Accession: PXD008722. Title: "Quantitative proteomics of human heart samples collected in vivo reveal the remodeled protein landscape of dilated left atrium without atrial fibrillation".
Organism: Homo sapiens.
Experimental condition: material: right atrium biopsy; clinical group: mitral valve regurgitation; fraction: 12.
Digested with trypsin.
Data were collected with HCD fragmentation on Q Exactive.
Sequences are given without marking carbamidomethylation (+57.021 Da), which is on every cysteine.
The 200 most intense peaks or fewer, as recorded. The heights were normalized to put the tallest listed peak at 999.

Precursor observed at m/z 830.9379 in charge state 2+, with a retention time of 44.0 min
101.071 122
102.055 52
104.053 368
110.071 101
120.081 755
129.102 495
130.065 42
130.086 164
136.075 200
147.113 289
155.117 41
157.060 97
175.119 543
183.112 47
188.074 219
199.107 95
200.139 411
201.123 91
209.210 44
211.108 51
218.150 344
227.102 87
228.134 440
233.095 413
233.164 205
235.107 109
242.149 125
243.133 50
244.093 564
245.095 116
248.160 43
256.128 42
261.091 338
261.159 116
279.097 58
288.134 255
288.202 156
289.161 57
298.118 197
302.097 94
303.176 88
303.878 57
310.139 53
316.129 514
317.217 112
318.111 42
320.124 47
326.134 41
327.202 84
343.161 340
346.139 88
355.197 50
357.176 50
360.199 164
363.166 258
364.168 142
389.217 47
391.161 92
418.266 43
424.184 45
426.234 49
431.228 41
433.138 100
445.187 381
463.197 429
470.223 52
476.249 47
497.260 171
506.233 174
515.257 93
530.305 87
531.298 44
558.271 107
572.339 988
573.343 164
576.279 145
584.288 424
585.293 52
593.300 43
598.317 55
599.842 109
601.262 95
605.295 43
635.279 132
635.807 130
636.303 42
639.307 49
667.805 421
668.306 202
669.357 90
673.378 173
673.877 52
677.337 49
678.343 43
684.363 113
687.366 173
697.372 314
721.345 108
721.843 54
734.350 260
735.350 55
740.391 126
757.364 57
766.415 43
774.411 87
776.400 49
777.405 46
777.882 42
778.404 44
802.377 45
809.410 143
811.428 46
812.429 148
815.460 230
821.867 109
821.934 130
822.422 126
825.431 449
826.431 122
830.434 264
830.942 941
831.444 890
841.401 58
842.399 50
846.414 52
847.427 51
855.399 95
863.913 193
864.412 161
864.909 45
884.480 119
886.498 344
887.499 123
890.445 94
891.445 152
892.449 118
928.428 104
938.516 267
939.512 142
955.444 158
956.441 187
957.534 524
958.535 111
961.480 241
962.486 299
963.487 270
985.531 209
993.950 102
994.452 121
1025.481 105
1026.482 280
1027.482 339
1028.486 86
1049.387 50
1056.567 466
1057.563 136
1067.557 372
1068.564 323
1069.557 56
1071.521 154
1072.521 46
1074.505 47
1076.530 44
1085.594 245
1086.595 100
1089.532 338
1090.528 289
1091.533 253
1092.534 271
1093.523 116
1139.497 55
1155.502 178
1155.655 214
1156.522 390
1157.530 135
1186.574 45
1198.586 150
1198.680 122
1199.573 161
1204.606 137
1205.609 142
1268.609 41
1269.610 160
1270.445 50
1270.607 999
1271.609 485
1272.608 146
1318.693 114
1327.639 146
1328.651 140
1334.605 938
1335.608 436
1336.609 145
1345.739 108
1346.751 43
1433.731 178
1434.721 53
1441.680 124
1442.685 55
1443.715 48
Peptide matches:
1) EWFLQAAKDPSAVAK (very high, 99%)
PTMs: none | Theoretical neutral mass: 1659.8621 Da | Precursor error: -0.5 ppm | Share of listed intensity explained: 36% | Cleavages seen: 12 of 14 | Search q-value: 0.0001 | Organism: Homo sapiens | Precursor neutral mass: 1659.861 Da | Order not shown by the fragments: P10-A12
Assignments: 147.11 y1, 218.15 y2, 317.22 y3, 572.34 y6, 687.37 y7, 815.46 y8, 886.50 y9, 957.53 y10, 1085.59 y11, 1198.68 y12, 599.84 y12 2+, 1345.74 y13, 673.38 y13 2+, 766.42 y14 2+, 316.13 b2, 463.20 b3, 576.28 b4, 846.41 b7, 1089.53 b9, 1443.72 b13, 129.10 y1-H2O, 130.09 y1-NH3, 200.14 y2-H2O, 201.12 y2-NH3, 669.36 y7-H2O, 298.12 b2-H2O, 445.19 b3-H2O, 558.27 b4-H2O, 757.36 b6-H2O, 1071.52 b9-H2O, 1327.64 b12-NH3, 102.06 a1, 288.13 a2, 821.93 prec-H2O 2+, 822.42 prec-NH3 2+, 830.94 prec 2+, 242.15 int. AVA, 256.13 int. PSA, 355.20 int. PSAV, 389.22 int. FLQ, 426.23 int. PSAVA, 101.07 imm Q, 120.08 imm F, 573.34 y6 isotope, 673.88 y13 2+ isotope, 831.44 prec 2+ isotope, 887.50 y9 isotope, 958.54 y10 isotope, 1072.52 b9-H2O isotope, 1086.60 y11 isotope, 1090.53 b9 isotope, 1091.53 b9 2nd isotope, 1092.53 b9 3rd isotope, 1328.65 b12-NH3 isotope, 1346.75 y13 isotope
Apparently also in the isolation window: AGDFLEANYM[+15.9949]NLQR (2+, m/z 829.38): 175.12 y1, 244.09 b3, 303.18 y2, 391.16 b4, 530.31 y4, 677.34 y5, 1025.48 y8